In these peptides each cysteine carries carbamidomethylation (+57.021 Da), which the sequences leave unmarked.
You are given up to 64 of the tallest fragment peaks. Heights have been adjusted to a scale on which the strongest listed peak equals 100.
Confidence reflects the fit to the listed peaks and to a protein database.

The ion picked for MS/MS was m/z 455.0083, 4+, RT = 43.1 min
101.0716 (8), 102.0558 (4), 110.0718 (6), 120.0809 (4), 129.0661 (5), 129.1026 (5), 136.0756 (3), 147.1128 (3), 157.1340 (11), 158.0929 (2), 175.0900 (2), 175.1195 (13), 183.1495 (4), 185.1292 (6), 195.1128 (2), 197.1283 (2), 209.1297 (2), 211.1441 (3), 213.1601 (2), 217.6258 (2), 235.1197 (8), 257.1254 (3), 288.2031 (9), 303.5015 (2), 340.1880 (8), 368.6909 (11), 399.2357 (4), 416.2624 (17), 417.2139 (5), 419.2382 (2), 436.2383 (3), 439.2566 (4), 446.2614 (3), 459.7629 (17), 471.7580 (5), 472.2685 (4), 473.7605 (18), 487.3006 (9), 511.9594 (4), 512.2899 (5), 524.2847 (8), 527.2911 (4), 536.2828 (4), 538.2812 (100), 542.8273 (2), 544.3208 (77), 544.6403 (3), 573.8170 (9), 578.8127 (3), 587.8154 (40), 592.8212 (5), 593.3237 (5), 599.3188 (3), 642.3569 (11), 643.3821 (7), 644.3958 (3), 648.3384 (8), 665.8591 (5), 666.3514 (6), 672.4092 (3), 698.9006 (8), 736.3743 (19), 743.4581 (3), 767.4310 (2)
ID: RIEAEHPIEVVGAQLR (secure, 99%)
Molecular formula: C79H133N25O24
Calculated monoisotopic mass: 1815.9955 Da
Matched intensity: 69%
Bond coverage: 12 of 15
Source protein: Ketol-acid reductoisomerase (NADP(+)) (ilvC, A0ABT6TK08)
Location: 307-322
Order not shown by the fragments: R1-E3, A4-E5
Labelled peaks:
175.1195 → y1
288.2031 → y2
416.2624 → y3
487.3006 → y4
544.3208 → y5
399.2357 → b3
599.3188 → b5
736.3743 → b6
368.6909 → b6^2
417.2139 → b7^2
473.7605 → b8^2
538.2812 → b9^2
587.8154 → b10^2
665.8591 → b12^2
158.0929 → y1-NH3
527.2911 → y5-NH3
578.8127 → b10-H2O^2
129.0661 → int(GA)
183.1495 → int(PI-CO)
211.1441 → int(PI)
235.1197 → int(HP)
257.1254 → int(GAQ)
340.1880 → int(PIE)
439.2566 → int(PIEV)
101.0716 → imm Q
102.0558 → imm E
110.0718 → imm H

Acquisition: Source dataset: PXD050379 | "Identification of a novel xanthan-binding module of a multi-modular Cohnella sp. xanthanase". Sample origin: Cohnella sp. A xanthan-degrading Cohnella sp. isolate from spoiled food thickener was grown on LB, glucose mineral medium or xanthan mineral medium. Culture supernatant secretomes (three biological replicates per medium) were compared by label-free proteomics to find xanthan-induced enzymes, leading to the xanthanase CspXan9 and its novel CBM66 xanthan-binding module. Sample details: strain: 56 VKM B-36720; genome: JAZDQE000000000; material: culture supernatant (secretome); extract: in-gel tryptic digest. Proteins were digested with trypsin. Instrument: Q Exactive HF (fragmentation by HCD).